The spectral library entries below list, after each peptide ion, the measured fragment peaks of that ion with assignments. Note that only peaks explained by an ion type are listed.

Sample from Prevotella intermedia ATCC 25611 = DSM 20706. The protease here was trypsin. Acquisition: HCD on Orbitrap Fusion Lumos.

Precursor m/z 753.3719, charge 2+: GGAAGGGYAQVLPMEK
mass_to_charge = 129.102, rel_int = 0.17, label = y1-H2O
mass_to_charge = 136.075, rel_int = 0.20, label = immonium Y
mass_to_charge = 147.112, rel_int = 0.06, label = y1
mass_to_charge = 186.087, rel_int = 0.35, label = b3
mass_to_charge = 229.129, rel_int = 0.12, label = a4
mass_to_charge = 243.108, rel_int = 0.09, label = internal AGGG
mass_to_charge = 257.123, rel_int = 0.05, label = b4
mass_to_charge = 276.155, rel_int = 0.16, label = y2
mass_to_charge = 286.151, rel_int = 0.05, label = a5
mass_to_charge = 314.144, rel_int = 0.04, label = b5
mass_to_charge = 358.143, rel_int = 0.05, label = internal PME
mass_to_charge = 407.195, rel_int = 0.05, label = y3
mass_to_charge = 410.179, rel_int = 0.06, label = b7-H2O
mass_to_charge = 486.236, rel_int = 0.04, label = y4-H2O
mass_to_charge = 504.248, rel_int = 1.00, label = y4
mass_to_charge = 573.242, rel_int = 0.07, label = b8-H2O
mass_to_charge = 591.251, rel_int = 0.05, label = b8
mass_to_charge = 599.321, rel_int = 0.04, label = y5-H2O
mass_to_charge = 617.333, rel_int = 0.25, label = y5
mass_to_charge = 716.402, rel_int = 0.09, label = y6
mass_to_charge = 744.853, rel_int = 0.12, label = precursor-NH3²⁺
mass_to_charge = 844.458, rel_int = 0.09, label = y7
mass_to_charge = 915.496, rel_int = 0.16, label = y8
mass_to_charge = 1192.596, rel_int = 0.10, label = y11
mass_to_charge = 1249.623, rel_int = 0.14, label = y12
mass_to_charge = 1250.625, rel_int = 0.15, label = y12 M+1
mass_to_charge = 1320.648, rel_int = 0.05, label = y13
mass_to_charge = 1321.653, rel_int = 0.06, label = y13 M+1
Confidence: 0.99